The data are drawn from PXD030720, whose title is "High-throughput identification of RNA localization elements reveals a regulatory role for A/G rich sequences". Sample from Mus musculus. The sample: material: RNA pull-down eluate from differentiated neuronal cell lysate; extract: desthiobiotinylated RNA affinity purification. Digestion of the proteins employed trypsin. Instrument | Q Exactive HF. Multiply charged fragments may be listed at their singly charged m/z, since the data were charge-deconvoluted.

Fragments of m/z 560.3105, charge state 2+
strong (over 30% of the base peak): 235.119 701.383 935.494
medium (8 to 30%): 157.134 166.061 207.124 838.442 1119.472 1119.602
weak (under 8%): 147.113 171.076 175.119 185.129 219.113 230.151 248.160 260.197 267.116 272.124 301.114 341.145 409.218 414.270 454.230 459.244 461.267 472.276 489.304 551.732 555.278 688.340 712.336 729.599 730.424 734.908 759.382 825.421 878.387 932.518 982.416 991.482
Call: AIPHPDQLTK
Assignment confidence: 99%
Runners-up: n/a
Modifications: none; Chemical formula: C50H82N14O15; Error: -1.7 ppm; Intensity explained: 76%; Bond coverage: 7 of 9; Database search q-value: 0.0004; Taxon: Mus musculus; Neutral mass: 1118.606 Da; Peptide ends: one end was not made by the enzyme
Peak annotations: 147.113 -> y1+; 157.134 -> a2+; 185.129 -> b2+; 207.124 -> int. PH-CO; 230.151 -> y2-H2O+; 235.119 -> int. PH; 248.160 -> y2+; 341.145 -> int. PDQ; 454.230 -> int. PDQL; 459.244 -> y8-H2O++; 472.276 -> y4-NH3+; 489.304 -> y4+; 555.278 -> int. PDQLT; 688.340 -> int. PHPDQL; 701.383 -> y6+; 759.382 -> b7+; 838.442 -> y7+; 935.494 -> y8+